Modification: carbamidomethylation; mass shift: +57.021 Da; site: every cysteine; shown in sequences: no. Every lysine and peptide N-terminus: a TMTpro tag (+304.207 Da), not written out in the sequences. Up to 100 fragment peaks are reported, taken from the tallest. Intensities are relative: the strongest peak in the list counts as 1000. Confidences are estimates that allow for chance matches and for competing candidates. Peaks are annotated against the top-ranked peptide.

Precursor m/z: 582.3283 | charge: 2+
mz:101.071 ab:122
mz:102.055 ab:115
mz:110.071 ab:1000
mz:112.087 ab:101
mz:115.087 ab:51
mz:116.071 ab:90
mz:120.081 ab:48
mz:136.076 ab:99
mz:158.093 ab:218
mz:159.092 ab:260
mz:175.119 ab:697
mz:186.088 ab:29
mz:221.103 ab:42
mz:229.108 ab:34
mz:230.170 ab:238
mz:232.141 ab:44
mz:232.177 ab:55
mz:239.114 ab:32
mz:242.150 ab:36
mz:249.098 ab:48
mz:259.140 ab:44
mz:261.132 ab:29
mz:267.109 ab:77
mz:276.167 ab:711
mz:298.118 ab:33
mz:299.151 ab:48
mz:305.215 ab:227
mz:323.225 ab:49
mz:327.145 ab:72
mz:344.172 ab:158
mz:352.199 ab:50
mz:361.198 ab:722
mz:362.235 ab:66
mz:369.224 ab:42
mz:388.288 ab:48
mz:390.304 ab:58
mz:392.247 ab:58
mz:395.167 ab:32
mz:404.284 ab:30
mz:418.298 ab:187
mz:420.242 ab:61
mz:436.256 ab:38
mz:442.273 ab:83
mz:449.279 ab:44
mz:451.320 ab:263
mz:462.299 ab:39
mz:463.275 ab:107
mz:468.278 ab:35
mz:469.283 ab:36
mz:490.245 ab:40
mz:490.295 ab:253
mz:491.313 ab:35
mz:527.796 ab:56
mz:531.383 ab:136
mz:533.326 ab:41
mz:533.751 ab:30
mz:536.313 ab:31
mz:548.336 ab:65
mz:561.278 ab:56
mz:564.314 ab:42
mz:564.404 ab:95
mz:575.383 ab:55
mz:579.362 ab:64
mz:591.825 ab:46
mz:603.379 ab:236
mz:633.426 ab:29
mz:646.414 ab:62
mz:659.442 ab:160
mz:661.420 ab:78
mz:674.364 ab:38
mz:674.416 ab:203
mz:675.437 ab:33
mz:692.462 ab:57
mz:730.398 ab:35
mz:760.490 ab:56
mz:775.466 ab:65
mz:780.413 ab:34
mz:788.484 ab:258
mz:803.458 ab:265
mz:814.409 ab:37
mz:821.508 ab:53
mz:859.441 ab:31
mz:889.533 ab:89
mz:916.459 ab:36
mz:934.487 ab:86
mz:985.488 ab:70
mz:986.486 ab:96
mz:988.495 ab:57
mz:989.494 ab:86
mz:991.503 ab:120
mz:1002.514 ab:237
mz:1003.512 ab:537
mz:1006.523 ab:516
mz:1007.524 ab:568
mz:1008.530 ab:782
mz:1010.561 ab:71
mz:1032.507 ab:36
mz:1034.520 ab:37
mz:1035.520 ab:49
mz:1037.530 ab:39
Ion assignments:
- y1 +R, 175.119
- y2 +W, 361.198
- y3 +E, 490.245
- y4 +A, 561.278
- y5 +L, 674.364
- b1 +G, 362.235
- b2 +Q, 490.295
- b3 +L, 603.379
- b4 +A, 674.416
- b5 +E, 803.458
- y1-NH3, 158.093
- y2-NH3, 344.172
- a2, 462.299
- a3, 575.383
- a5, 775.466
- immonium Q, 101.071
- immonium E, 102.055
- immonium R-NH3, 112.087
- immonium W, 159.092
- intact tag, 305.215
Ranked matches:
  GQLAEWR: very strong, 98%
Mods: only the fixed ones; Mass error: +0.1 ppm; Matched intensity: 30%; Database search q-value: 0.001

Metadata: This one is from Mus musculus. Sample conditions: material: hematopoietic progenitor cells; extract: total proteome; mixed genotypes: Csnk1a1 wild type, heterozygous floxed, haploinsufficient, E98V mutant; fraction: 28. For digestion, trypsin was used. Spectra were acquired by HCD fragmentation; the instrument was Orbitrap Exploris 480.